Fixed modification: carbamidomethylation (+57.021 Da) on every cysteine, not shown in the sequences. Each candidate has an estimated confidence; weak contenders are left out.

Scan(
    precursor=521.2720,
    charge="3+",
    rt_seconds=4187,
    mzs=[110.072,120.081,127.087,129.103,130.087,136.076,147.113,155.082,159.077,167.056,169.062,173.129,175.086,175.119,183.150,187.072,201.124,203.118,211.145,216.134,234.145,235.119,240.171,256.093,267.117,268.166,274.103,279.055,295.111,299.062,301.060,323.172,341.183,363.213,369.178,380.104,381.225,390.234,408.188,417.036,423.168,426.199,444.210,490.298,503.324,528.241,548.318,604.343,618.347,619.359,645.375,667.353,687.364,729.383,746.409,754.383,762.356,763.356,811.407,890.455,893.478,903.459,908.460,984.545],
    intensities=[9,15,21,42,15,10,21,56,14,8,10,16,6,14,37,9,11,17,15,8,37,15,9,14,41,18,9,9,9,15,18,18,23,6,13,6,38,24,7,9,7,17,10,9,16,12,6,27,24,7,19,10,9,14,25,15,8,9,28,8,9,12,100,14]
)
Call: EGSLGPLPGSSAQPHK
Conf.: 99%
Also possible: none in contention
Mods: none | Chemical formula: C67H108N20O23 | Mass error: +2.9 ppm | Intensity explained: 38% | Backbone bonds with an ion: 9 of 15 | Taxon: Homo sapiens | Observed mass: 1560.794 Da
Fragment ions:
110.072: imm(H)
129.103: y1-H2O
130.087: y1-NH3
147.113: y1
159.077: a2
169.062: b2-H2O
187.072: b2
256.093: b3-H2O
268.166: internal LGP
274.103: b3
363.213: y3-H2O
369.178: b4-H2O
381.225: y3
426.199: b5-H2O
444.210: b5
528.241: internal PGSSAQ
667.353: y6
754.383: y7
811.407: y8
890.455: y9-H2O
908.460: y9

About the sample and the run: Material from Homo sapiens was analysed. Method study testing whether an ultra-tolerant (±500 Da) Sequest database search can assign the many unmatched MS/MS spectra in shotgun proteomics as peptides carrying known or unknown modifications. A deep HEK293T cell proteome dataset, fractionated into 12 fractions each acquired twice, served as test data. Sample conditions: strain: HEK293T; material: cells; method: Q Exactive, data-dependent MS/MS. Protein digestion was performed with trypsin. How were the ions fragmented? By HCD.